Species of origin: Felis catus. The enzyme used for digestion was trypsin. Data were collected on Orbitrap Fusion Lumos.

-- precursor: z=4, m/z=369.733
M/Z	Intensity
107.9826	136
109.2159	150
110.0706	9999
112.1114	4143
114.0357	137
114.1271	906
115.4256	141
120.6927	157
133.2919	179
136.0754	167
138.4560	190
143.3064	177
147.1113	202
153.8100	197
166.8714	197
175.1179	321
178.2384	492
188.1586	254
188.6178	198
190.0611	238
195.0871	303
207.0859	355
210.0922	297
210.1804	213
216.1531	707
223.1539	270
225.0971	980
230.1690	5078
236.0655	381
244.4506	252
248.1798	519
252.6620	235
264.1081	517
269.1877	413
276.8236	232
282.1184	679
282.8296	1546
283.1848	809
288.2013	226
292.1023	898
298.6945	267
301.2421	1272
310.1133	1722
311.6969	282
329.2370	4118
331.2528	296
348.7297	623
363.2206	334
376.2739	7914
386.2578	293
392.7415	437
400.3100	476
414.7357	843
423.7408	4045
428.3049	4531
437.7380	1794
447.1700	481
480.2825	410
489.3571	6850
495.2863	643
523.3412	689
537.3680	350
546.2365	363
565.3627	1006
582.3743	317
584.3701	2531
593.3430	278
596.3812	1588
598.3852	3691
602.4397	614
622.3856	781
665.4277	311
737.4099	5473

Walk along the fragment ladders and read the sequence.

The neutral mass of the precursor (m/z 369.733, 4+) is 1474.903 Da.

y-ion series, C-terminus onward, starting at 19.018 (water plus a proton):
y1 376.2739: +357.2561 = K(+229.16)
y2 489.3571: +113.0832 = L/I
y3 602.4397: +113.0826 = L/I
Beyond the last y ion, up to the whole peptide (MH+): 873.47 = a stretch of undetermined residues

b series, read from the N-terminus, beginning at a proton (1.007):
b1 329.2370: +328.2297 = V with the terminal +229.16
b2 428.3049: +99.0679 = V
b3 565.3627: +137.0578 = H
b4 622.3856: +57.0229 = G
b5 737.4099: +115.0243 = D

b 737.4099 plus y 602.4397 differs from the neutral mass plus two protons by 137.07 = H

Calculated mass 1474.903 Da; matched peptide (+229.16)-VVHGDHILK(+229.16). Telling L from I takes more than these masses.

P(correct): 99%
Peaks accounted for:
| m/z | ion |
|---|---|
| 110.0706 | immonium H |
| 376.2739 | y1 |
| 489.3571 | y2 |
| 737.4099 | b5 |
| 230.1690 | tag ion |
| 428.3049 | b2 |
| 329.2370 | b1 |
| 437.7380 | b6(2+) |
| 310.1133 | internal HGD |
| 301.2421 | a1 |
| 565.3627 | b3 |
| 283.1848 | b3(2+) |
| 622.3856 | b4 |
| 602.4397 | y3 |
| 447.1700 | internal HGDH |
| 400.3100 | a2 |
| 537.3680 | a3 |
| 195.0871 | internal HG |
| 311.6969 | b4(2+) |